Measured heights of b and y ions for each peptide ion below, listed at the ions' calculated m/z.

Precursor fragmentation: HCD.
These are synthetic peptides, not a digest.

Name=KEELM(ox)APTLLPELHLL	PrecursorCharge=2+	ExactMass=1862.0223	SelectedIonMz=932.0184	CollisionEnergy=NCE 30
Product m/z Int.        Annotation
===================================
245.186     8           y2
258.145     8           b2
382.245     54          y3
387.187     13          b3
495.329     12          y4
500.271     13          b4
647.307     13          b5
684.858     8           b12^2
718.344     36          b6
721.424     87          y6
741.400     7           b13^2
809.929     100         b14^2
834.508     20          y7
866.471     60          b15^2
947.592     7           y8
1029.529    17          b9
1142.613    65          b10
1145.693    61          y10
1216.730    17          y11
1363.765    13          y12
1368.708    15          b12
1481.792    11          b13

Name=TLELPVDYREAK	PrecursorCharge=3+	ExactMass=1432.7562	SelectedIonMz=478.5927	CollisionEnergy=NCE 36
Product m/z Int.        Annotation
===================================
147.113     14          y1
215.139     100         b2
218.150     11          y2
333.682     9           y5^2
344.182     8           b3
391.196     3           y6^2
440.730     3           y7^2
489.256     82          y8^2
503.294     3           y4
545.798     4           y9^2
666.357     68          y5
781.384     72          y6
880.452     43          y7
977.505     58          y8
1090.589    3           y9

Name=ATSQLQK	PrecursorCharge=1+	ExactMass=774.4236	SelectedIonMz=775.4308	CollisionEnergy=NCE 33
Product m/z Int.        Annotation
===================================
147.113     17          y1
173.092     60          b2
260.124     3           b3
275.171     73          y2
388.183     100         b4
388.255     98          y3
501.267     87          b5
516.314     18          y4
603.346     59          y5
629.325     16          b6
704.394     16          y6

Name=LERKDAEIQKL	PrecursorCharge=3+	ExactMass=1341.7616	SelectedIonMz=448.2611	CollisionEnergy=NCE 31
Product m/z Int.        Annotation
===================================
132.102     50          y1
243.134     11          b2
260.197     43          y2
321.682     35          b5^2
357.201     24          b6^2
388.255     18          y3
421.722     42          b7^2
478.264     37          b8^2
501.340     13          y4
527.330     12          b4
542.293     24          b9^2
606.341     15          b10^2
615.346     50          y10^2
642.357     42          b5
842.437     100         b7
955.521     28          b8
1083.579    18          b9

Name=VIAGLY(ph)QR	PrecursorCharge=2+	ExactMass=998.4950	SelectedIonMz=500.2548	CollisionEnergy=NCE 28
Product m/z Int.        Annotation
===================================
175.119     3           y1
213.160     21          b2
284.197     3           b3
303.178     2           y2
330.149     2           y4^2
341.218     1           b4
358.660     3           y5^2
394.179     9           y6^2
546.207     9           y3
659.291     6           y4
716.313     28          y5
787.350     100         y6
900.434     5           y7

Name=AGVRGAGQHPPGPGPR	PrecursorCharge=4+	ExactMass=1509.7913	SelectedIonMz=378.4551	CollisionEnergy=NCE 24
Product m/z Int.        Annotation
===================================
129.066     3           b2
175.119     1           y1
213.627     5           y4^2
272.172     4           y2
290.664     4           y6^2
329.193     7           y3
339.190     48          y7^2
407.720     3           y8^2
417.720     5           b9^2
426.246     5           y4
428.562     3           y13^3
461.585     21          y14^3
466.246     2           b10^2
480.592     100         y15^3
483.267     5           y5
500.260     3           y10^2
543.284     17          b12^2
564.289     1           y12^2
569.315     2           b7
580.320     16          y6
677.373     15          y7
697.374     5           b8
834.433     2           b9

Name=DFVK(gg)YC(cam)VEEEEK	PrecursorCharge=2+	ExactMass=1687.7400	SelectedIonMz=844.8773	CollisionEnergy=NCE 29
Product m/z Int.        Annotation
===================================
147.113     8           y1
263.103     62          b2
276.155     12          y2
362.171     13          b3
405.198     9           y3
534.241     19          y4
604.309     9           b4
663.283     23          y5
664.295     39          y9^2
713.830     23          y10^2
762.352     18          y6
767.372     5           b5
922.382     51          y7
927.403     2           b6
1026.471    2           b7
1085.446    100         y8
1155.514    3           b8
1327.583    35          y9
1426.652    6           y10

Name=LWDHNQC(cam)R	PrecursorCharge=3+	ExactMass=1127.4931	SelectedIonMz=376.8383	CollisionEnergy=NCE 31
Product m/z Int.        Annotation
===================================
175.119     49          y1
276.632     4           b4^2
335.150     14          y2
357.659     69          y5^2
415.172     29          y6^2
463.208     28          y3
508.212     12          y7^2
552.257     5           b4
577.251     100         y4
714.310     34          y5
829.337     25          y6